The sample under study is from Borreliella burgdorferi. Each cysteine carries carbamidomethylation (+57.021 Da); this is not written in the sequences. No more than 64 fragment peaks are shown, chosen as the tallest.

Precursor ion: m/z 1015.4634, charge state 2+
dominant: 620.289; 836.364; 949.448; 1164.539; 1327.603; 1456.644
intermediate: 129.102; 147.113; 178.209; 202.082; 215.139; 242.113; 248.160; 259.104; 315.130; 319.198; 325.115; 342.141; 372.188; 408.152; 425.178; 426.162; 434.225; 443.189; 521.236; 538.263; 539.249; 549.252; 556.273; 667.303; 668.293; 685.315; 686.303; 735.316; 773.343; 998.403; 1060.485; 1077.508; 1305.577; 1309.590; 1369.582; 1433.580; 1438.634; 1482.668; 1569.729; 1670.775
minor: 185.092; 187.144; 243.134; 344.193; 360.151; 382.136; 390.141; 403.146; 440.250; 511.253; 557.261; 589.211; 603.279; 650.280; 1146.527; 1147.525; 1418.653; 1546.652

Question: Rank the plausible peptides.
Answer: SNGTTLEYSQITDADN(deam)ATK (prob. 0.99)

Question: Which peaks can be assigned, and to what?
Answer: [(129.102, "y1-H2O"), (147.113, "y1"), (187.144, "int. TL-CO"), (202.082, "b2"), (215.139, "int. TL"), (243.134, "int. LE"), (248.160, "y2"), (259.104, "b3"), (319.198, "y3"), (342.141, "b4-H2O"), (360.151, "b4"), (403.146, "int. TDAD"), (434.225, "y4"), (443.189, "b5-H2O"), (549.252, "y5"), (556.273, "b6-H2O"), (557.261, "b6-NH3"), (620.289, "y6"), (685.315, "b7-H2O"), (686.303, "b7-NH3"), (735.316, "y7"), (836.364, "y8"), (949.448, "y9"), (1060.485, "y10-NH3"), (1077.508, "y10"), (1146.527, "y11-H2O"), (1147.525, "y11-H2O 13C"), (1164.539, "y11"), (1309.590, "y12-H2O"), (1327.603, "y12"), (1438.634, "y13-H2O"), (1456.644, "y13"), (1569.729, "y14"), (1670.775, "y15")]

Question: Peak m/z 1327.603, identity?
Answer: m/z 1327.603 is labelled y12, which refers to the last 12 residues (YSQITDADNATK), charge 1+.

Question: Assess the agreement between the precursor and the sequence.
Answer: The calculated m/z comes out at 1015.4635, for an error of -0.1 ppm.

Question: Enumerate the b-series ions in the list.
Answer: b2, b3 and b4.

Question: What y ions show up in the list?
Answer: y1, y2, y3, y4, y5, y6, y7, y8, y9, y10, y11, y12, y13, y14 and y15.